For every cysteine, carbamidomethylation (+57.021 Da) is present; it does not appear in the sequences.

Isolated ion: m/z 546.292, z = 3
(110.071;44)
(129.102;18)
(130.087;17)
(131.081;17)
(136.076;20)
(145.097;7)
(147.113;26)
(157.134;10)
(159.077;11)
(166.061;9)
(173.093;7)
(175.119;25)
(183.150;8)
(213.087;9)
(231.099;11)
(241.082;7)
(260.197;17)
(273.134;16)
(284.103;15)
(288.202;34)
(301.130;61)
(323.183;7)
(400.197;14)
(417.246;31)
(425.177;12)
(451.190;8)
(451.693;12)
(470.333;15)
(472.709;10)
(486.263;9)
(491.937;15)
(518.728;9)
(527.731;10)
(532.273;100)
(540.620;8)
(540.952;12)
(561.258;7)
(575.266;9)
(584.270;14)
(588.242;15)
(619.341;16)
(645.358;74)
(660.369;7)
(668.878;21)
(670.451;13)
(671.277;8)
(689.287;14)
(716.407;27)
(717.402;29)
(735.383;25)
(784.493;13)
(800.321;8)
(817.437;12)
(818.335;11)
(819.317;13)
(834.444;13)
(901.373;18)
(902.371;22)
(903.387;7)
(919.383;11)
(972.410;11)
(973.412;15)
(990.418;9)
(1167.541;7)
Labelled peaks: immonium H = 110.071 | y1-H2O = 129.102 | y1-NH3 = 130.087 | immonium Y = 136.076 | y1 = 147.113 | y2 = 260.197 | a2 = 273.134 | b2 = 301.130 | b3 = 400.197 | y4 = 470.333 | y13+++ = 491.937 | b9-H2O++ = 518.728 | b9++ = 527.731 | parent-NH3+++ = 540.620 | parent-NH3+++ isotope = 540.952 | b10-H2O++ = 575.266 | b10++ = 584.270 | y11++ = 619.341 | y12++ = 668.878 | y6 = 670.451 | y7 = 784.493 | b10 = 1167.541
Best candidate: YHVMANHNSLPILK - 0.99
Formula: C74H117N21O19S
Calculated mass: 1635.8555 Da
Bonds covered: 9 of 13
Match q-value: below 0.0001
Protein's organism: Homo sapiens

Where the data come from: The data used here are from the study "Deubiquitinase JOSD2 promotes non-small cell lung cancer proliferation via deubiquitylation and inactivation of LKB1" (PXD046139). Taxon: Homo sapiens. Conditions of this sample: material: cell lysate affinity pull-down. Protein cleavage by trypsin. The measurements used Q Exactive Plus as the mass spectrometer and HCD for fragmentation.